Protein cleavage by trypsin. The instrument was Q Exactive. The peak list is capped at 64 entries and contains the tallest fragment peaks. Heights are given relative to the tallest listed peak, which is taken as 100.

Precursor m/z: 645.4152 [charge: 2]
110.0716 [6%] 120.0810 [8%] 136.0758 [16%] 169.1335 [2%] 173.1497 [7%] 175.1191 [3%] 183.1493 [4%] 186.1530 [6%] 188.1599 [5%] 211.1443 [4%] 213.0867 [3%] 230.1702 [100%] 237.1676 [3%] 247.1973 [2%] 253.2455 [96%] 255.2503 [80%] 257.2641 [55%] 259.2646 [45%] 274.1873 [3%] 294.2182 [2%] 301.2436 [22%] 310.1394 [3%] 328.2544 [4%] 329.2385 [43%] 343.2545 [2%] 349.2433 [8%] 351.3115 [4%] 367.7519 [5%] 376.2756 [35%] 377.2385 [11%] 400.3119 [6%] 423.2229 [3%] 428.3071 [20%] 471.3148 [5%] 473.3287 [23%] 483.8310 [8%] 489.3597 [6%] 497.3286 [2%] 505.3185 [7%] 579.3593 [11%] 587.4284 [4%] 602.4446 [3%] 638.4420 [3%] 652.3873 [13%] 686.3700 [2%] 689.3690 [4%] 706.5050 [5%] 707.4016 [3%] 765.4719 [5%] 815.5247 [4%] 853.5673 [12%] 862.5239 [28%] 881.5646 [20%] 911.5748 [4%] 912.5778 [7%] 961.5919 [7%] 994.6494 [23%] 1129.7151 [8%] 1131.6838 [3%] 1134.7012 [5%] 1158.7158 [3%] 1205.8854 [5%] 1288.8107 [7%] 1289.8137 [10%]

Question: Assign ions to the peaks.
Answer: 120.0810 is imm F | 230.1702 is intact tag | 301.2436 is a1 | 329.2385 is b1 | 376.2756 is y1 | 400.3119 is a2 | 428.3071 is b2 | 505.3185 is y2 | 638.4420 is b4 | 652.3873 is y3 | 765.4719 is y4 | 862.5239 is y5 | 961.5919 is y6

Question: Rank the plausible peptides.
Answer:
- (tmt)-VVPLFEK(tmt) (very strong)

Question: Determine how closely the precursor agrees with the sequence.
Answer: The calculated value is m/z 645.4153, and the resulting error is -0.2 ppm.

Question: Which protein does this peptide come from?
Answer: Phosphoenolpyruvate carboxylase (P51062, Pisum sativum), residues 556 to 562; it is shared, with other genes numbering 9.